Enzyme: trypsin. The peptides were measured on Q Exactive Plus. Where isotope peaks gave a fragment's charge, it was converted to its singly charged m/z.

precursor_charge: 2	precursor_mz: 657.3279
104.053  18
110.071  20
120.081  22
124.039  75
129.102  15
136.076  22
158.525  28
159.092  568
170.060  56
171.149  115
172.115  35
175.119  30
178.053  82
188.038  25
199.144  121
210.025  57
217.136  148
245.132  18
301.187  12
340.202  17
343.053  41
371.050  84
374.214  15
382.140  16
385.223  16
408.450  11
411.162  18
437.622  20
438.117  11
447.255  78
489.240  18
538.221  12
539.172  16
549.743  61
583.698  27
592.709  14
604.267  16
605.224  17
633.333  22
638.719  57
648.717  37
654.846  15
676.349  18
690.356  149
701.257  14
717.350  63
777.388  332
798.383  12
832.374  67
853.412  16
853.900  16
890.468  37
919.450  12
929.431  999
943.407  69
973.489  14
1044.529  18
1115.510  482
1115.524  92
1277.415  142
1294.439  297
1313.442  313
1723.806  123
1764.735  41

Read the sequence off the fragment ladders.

A neutral mass of 1312.641 Da follows from the precursor at m/z 657.3279 with charge 2+.

y ions read from the C-terminal end; the starting point is water plus a proton (19.018):
y1 175.119: +156.101 = R
y3 374.214: +199.095 = a gap (could be A + Q, in either order)
y4 489.240: +115.026 = D
y5 604.267: +115.027 = D
y6 717.350: +113.083 = L/I
y7 832.374: +115.024 = D
y8 929.431: +97.057 = P
y9 1115.510: +186.079 = W
The whole peptide (MH+) lies 198.14 above the last y ion, matching a gap consistent with V + V

Here is the b series, read from the N-terminus and starting from a proton (1.007):
b2 199.144: +198.137 = a gap consistent with V + V
b3 385.223: +186.079 = W

These steps get as far as [198.137 Da]WPDLDD[199.095 Da]R, leaving the gaps open. Leu and Ile weigh the same, so both are written L.

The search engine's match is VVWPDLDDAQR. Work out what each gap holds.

198.137 = VV (calculated 198.137)
199.095 = AQ (calculated 199.096)
The peptide's calculated mass is 1312.641 Da.

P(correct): 0.99
Fragment assignments: 175.119 -> y1, 374.214 -> y3, 489.240 -> y4, 604.267 -> y5, 717.350 -> y6, 832.374 -> y7, 929.431 -> y8, 1115.510 -> y9, 199.144 -> b2, 385.223 -> b3, 549.743 -> y9-NH3^2+, 171.149 -> a2, 159.092 -> imm W